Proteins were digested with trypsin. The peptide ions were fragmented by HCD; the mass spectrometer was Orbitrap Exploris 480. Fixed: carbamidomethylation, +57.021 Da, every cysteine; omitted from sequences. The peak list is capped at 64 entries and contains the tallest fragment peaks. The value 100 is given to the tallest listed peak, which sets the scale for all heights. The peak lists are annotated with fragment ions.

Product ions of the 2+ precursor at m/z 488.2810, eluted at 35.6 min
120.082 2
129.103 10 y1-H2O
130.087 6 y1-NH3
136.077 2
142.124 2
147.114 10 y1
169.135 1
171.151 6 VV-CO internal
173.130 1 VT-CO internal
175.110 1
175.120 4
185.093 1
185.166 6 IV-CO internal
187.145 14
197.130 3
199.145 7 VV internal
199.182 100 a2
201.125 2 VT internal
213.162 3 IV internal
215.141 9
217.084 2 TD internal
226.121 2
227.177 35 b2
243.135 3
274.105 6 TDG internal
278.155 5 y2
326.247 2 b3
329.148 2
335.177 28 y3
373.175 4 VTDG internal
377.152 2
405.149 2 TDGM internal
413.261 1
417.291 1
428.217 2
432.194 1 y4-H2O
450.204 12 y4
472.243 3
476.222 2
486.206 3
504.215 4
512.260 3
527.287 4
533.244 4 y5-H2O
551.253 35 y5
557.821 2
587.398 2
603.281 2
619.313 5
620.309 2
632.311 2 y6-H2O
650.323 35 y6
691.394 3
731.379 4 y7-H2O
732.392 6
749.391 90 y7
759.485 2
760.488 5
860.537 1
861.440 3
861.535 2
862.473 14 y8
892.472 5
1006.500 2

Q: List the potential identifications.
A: IIVVTDGMK
P(correct): 99%
Other contenders: nothing close

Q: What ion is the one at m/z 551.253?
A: Identity of m/z 551.253: y5 - the last 5 residues (TDGMK), charge 1+.

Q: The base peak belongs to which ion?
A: m/z: 199.182 | Ion: a2 | Description: the first 2 residues (II), charge 1+, minus CO

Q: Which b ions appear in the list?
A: b2 and b3.

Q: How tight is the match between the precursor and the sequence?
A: Since the calculated m/z is 488.2808, the error works out to +0.4 ppm.